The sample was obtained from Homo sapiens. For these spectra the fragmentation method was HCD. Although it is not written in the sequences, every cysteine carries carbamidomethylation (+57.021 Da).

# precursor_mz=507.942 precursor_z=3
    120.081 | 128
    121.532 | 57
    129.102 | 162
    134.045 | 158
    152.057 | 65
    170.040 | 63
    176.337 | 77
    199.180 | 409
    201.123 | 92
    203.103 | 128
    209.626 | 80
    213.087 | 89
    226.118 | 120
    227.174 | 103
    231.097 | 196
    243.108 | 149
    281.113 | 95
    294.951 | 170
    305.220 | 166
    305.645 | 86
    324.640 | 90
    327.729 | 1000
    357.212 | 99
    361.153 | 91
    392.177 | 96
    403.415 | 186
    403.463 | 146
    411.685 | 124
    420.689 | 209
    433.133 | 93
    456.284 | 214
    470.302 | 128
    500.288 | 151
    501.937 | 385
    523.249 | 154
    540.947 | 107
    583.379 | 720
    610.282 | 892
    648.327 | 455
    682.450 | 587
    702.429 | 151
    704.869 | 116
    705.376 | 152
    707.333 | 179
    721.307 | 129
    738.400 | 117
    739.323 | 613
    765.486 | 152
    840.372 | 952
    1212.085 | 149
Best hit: LLKDIVTESNKFD [0.99]
Intensity explained: 70%; Protein match: Protein VAC14 homolog (VAC14, Q08AM6); Organism: Homo sapiens; Precursor neutral mass: 1520.804 Da; Order not fixed by the main ion series: K3-D4, N10-K11
Labelled peaks: y1 at 134.045; y2 at 281.113; y4 at 523.249; y5 at 610.282; y5^2 at 305.645; y6 at 739.323; y7 at 840.372; y7^2 at 420.689; y11^2 at 648.327; y12^2 at 704.869; b2 at 227.174; b4 at 470.302; b5 at 583.379; b6 at 682.450; b9^2 at 500.288; y3-17 at 392.177; y6-18 at 721.307; y7-18^2 at 411.685; b7-18 at 765.486; a2 at 199.180; p-18^3 at 501.937; VT internal at 201.123; TE-28 internal at 203.103; TE-18 internal at 213.087; TE internal at 231.097; LKD internal at 357.212; KDIV internal at 456.284; F immonium at 120.081; y12^2+i at 705.376